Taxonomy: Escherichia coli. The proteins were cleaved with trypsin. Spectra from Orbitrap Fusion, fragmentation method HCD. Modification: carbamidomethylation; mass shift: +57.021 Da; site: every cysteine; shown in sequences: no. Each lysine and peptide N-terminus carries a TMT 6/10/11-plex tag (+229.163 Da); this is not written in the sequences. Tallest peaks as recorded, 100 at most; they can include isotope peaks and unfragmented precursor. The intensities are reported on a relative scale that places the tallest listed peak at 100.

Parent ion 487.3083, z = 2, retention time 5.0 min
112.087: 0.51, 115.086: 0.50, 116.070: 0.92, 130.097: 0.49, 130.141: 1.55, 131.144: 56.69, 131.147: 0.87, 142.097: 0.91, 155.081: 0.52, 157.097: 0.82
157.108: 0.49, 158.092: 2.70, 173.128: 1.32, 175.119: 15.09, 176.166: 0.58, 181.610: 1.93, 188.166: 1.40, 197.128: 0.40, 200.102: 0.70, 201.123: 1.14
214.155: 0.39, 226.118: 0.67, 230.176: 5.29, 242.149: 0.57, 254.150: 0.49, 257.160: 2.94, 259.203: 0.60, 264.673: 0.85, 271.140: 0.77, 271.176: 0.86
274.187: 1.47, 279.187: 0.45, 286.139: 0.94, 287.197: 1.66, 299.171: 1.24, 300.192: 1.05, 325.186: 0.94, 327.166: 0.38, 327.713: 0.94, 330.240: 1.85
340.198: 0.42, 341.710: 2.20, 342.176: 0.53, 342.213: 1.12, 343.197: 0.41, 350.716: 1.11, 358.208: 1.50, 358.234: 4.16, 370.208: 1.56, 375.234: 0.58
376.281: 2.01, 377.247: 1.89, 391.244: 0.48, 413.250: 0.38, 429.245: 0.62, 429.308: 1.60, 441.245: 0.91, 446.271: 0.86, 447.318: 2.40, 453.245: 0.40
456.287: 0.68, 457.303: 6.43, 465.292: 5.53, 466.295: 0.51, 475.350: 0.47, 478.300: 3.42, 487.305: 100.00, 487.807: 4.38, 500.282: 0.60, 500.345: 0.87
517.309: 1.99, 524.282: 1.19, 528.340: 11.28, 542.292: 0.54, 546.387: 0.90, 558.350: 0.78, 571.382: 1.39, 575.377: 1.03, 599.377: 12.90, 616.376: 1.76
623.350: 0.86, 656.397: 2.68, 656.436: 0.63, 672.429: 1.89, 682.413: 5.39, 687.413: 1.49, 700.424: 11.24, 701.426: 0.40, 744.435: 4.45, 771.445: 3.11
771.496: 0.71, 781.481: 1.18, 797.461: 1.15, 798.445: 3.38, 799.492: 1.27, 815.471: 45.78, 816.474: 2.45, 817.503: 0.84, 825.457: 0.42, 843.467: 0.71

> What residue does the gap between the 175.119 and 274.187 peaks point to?
The gap comes to 99.068. The residue that fits is valine (V), residue mass 99.068.

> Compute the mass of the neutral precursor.
First m/z − 1.00728, then × 2: 972.602 Da.

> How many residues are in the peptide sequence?
It has 8 residues.

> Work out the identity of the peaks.
175.12: y1 | 274.19: y2 | 375.23: y3 | 446.27: y4 | 517.31: y5 | 616.38: y6 | 687.41: y7 | 457.30: b3 | 528.34: b4 | 599.38: b5 | 700.42: b6 | 799.49: b7 | 157.11: y1-H2O | 158.09: y1-NH3 | 257.16: y2-NH3 | 358.21: y3-NH3 | 429.25: y4-NH3 | 500.28: y5-NH3 | 682.41: b6-H2O | 781.48: b7-H2O | 429.31: a3 | 771.50: a7 | 478.30: p-H2O++ | 487.31: p++ | 173.13: int. TV-CO | 201.12: int. TV | 242.15: int. AVA | 343.20: int. VAAT | 112.09: R-NH3 immonium | 130.14: reporter | 131.14: reporter | 131.15: reporter | 487.81: p++ M+1 | 701.43: b6 M+1

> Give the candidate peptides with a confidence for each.
GAVAATVR (confidence 99%)

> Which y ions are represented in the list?
y1, y2, y3, y4, y5, y6 and y7.

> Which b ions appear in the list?
b3, b4, b5, b6 and b7.

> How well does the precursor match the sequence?
theoretical_mz=487.3032; error=+10.4 ppm.